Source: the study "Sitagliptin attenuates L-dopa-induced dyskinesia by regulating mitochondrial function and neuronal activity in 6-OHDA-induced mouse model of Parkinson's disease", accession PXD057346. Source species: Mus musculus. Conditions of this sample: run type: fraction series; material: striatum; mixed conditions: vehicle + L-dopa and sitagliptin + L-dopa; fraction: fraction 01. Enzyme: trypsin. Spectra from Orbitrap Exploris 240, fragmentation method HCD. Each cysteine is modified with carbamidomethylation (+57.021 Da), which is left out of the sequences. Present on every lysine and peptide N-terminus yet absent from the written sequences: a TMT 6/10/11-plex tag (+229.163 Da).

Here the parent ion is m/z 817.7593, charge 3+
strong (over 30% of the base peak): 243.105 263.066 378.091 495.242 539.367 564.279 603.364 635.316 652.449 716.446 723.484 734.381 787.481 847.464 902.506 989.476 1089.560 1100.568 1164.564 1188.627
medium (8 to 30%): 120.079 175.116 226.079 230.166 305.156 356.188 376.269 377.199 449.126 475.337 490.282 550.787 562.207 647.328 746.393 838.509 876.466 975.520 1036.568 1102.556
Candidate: M(ox)LLLADM(ox)DVVNQLVAGGQFR [99%]
PTMs: oxidation on M1 and oxidation on M7
Calculated monoisotopic mass: 2450.2864 Da
Explained intensity: 82%
Protein match: Synaptophysin (Syp, Q62277)
Organism: Mus musculus
Residues the ladder does not order: M7-D8, G16-F19
Assignments: immonium F = 120.079, y(1) = 175.116, whole tag = 230.166, int(NQ) = 243.105, int(DM(ox)) = 263.066, y(2)-17 = 305.156, int(NQL) = 356.188, b(1) = 377.199, int(DM(ox)D) = 378.091, int(ADM(ox)D) = 449.126, b(2) = 490.282, b(3)-64 = 539.367, y(5) = 564.279, b(3) = 603.364, y(6) = 635.316, b(4)-64 = 652.449, b(4) = 716.446, b(5)-64 = 723.484, y(7) = 734.381, b(5) = 787.481, b(6)-64 = 838.509, y(8) = 847.464, b(6) = 902.506, y(9) = 975.520, y(10) = 1089.560, b(8)-64 = 1100.568, b(8) = 1164.564, y(11) = 1188.627